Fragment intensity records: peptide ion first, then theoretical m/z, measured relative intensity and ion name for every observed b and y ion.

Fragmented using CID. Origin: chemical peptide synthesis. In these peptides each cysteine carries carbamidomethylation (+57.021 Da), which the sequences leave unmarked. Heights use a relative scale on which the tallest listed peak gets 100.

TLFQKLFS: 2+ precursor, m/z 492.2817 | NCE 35
215.14	35	b2
253.12	11	y2
362.21	7	b3
366.20	2	y3
385.22	32	y6++
439.76	32	b7++
441.76	2	y7++
618.36	3	b5
622.36	14	y5
731.45	19	b6
769.42	100	y6
878.51	18	b7

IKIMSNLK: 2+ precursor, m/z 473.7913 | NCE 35
242.19	18	b2
243.66	2	b4++
355.27	7	b3
400.74	2	b7++
417.25	25	y7++
461.27	5	y4
486.31	1	b4
592.31	23	y5
687.39	2	b6
705.40	100	y6
800.47	2	b7
833.49	2	y7

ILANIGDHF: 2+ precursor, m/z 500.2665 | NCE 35
166.09	2	y1
227.18	33	b2
298.21	6	b3
303.15	2	y2
387.18	2	y7++
412.26	8	b4
418.17	10	y3
443.72	4	y8++
475.19	35	y4
525.34	9	b5
588.28	7	y5
697.39	1	b7
702.32	14	y6
773.36	100	y7
834.45	3	b8
886.44	7	y8

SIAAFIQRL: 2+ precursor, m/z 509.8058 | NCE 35
201.12	15	b2
272.16	16	b3
288.20	16	y2
338.71	2	y5++
343.20	16	b4
409.75	16	y7++
416.26	24	y3
444.26	100	b8++
490.27	13	b5
529.35	34	y4
603.35	12	b6
676.41	36	y5
731.41	8	b7
747.45	18	y6
818.49	46	y7
887.51	5	b8

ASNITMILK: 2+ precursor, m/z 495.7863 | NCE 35
147.11	2	y1
159.08	5	b2
260.20	8	y2
273.12	12	b3
359.73	3	y6++
373.28	6	y3
386.20	27	b4
416.75	25	y7++
460.27	10	y8++
487.25	72	b5
504.32	15	y4
605.37	100	y5
618.29	3	b6
718.45	24	y6
731.38	6	b7
832.50	40	y7
844.46	10	b8
919.53	3	y8